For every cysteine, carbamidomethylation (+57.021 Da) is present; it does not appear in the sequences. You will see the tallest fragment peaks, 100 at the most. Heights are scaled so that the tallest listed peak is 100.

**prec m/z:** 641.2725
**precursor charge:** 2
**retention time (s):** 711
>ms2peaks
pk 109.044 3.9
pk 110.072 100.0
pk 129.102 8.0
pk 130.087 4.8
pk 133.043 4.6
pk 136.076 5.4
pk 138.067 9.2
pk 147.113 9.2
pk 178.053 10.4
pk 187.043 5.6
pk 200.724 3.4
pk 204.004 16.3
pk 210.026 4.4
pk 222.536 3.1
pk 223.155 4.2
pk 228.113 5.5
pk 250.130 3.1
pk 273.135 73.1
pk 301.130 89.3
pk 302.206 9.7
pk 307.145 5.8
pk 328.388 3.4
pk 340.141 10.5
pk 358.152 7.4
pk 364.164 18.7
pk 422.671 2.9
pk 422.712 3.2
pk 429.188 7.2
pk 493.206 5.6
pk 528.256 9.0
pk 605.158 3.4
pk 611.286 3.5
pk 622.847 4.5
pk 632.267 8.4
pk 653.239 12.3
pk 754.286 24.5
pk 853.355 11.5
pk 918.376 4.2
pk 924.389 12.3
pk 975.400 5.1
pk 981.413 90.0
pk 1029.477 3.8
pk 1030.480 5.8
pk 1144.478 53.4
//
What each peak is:
147.11: y1
307.15: y2
364.16: y3
493.21: y4
653.24: y5
754.29: y6
853.36: y7
924.39: y8
981.41: y9
1144.48: y10
301.13: b2
358.15: b3
429.19: b4
528.26: b5
918.38: b8
975.40: b9
129.10: y1-18
130.09: y1-17
340.14: b3-18
273.14: a2
632.27: p-18^2
110.07: H immonium
133.04: C(cam) immonium
136.08: Y immonium
Possible peptides:
1) HYGAVTCEGCK (very high)
Modified residues: only the fixed ones; Calculated monoisotopic mass: 1280.5278 Da; Error: +2.1 ppm; Explained intensity: 84%; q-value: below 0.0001; Species: Homo sapiens; Observed mass: 1280.530 Da; Order not shown by the fragments: none

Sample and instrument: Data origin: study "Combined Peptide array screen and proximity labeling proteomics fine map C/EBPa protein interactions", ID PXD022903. Sample organism: Homo sapiens. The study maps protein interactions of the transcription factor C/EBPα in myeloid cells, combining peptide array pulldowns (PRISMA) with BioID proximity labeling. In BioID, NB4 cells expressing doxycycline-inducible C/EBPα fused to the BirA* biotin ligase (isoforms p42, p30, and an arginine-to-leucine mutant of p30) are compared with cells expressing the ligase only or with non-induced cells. Experimental condition: strain: NB4; material: cells; extract: neutravidin pulldown of biotinylated proteins; method: BioID, label-free DDA, Q Exactive HF-X. Protein digestion was performed with trypsin. Spectra were acquired by HCD fragmentation.